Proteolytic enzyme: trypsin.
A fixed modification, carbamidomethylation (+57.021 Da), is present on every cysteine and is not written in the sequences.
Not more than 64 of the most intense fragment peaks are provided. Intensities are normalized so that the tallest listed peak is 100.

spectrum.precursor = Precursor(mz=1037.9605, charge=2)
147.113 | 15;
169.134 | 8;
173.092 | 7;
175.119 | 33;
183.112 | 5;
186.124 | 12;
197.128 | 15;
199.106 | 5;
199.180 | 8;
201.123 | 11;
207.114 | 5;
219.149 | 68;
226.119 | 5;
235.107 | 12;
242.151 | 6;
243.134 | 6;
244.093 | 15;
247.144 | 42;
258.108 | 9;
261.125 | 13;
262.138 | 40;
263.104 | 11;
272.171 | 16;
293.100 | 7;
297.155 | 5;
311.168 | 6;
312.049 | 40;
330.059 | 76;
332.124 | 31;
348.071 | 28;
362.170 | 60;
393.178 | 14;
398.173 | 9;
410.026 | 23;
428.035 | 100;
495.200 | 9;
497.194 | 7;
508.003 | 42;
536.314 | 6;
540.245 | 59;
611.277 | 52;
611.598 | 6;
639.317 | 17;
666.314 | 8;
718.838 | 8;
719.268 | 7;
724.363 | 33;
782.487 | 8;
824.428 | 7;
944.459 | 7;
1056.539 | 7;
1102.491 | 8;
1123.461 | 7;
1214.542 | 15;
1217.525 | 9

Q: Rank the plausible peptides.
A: FVDFSYVDGNEYVFMDK [very high, 99%]

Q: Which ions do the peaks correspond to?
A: 147.11 = y1; 219.15 = a2; 247.14 = b2; 262.14 = y2; 362.17 = b3; 393.18 = y3; 398.17 = int(FSY); 540.25 = y4; 639.32 = y5; 1102.49 = y9; 1217.53 = y10

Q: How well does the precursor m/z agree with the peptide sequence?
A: Referenced to the computed m/z of 1037.9588, the error is +1.7 ppm.

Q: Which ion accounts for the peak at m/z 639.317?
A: m/z 639.317: y5, the last 5 residues (VFMDK), charge 1+.

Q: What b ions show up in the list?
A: b2 and b3.